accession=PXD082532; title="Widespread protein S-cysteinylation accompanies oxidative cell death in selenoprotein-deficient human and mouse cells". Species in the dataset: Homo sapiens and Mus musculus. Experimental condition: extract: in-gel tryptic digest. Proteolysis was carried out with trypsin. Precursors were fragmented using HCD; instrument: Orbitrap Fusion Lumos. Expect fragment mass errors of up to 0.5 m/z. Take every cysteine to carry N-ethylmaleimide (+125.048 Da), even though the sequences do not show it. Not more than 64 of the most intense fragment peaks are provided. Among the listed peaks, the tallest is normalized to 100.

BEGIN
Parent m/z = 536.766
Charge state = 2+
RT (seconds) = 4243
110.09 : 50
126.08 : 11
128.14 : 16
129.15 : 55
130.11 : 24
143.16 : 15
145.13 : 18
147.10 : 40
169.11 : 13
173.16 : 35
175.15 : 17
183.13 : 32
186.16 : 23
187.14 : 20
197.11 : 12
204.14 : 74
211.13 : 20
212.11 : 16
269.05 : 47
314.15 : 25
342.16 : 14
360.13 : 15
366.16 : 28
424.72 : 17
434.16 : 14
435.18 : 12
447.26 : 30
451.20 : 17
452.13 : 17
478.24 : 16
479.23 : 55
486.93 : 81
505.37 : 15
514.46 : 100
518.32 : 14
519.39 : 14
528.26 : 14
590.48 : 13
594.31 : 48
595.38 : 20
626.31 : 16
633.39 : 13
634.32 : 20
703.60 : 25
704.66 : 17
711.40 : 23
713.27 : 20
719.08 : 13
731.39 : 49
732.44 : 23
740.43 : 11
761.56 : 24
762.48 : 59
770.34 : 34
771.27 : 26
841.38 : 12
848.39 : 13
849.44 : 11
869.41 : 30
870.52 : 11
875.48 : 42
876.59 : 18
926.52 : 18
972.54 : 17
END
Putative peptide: CLHFSGVGK (confident, 99%)
Modified residues: only the fixed ones; Share of listed intensity explained: 42%; Backbone bonds with an ion: 7 of 8; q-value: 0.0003; Protein match: RCC1-like G exchanging factor-like protein (RCC1L, Q96I51); Position in protein: 329-337; Neutral mass: 1071.517 Da; Order not fixed by the main ion series: C1-L2
Explained peaks: immonium H at 110.09, y1-H2O at 129.15, y1 at 147.10, y2-H2O at 186.16, y2 at 204.14, a2 at 314.15, b2 at 342.16, y4 at 360.13, y7^2 at 366.16, y5 at 447.26, a3 at 451.20, b3 at 479.23, y6 at 594.31, y6 13C at 595.38, b4 at 626.31, b5 at 713.27, y7 at 731.39, y7 13C at 732.44, b6 at 770.34, a7 at 841.38, b7 at 869.41, b7 13C at 870.52, b8 at 926.52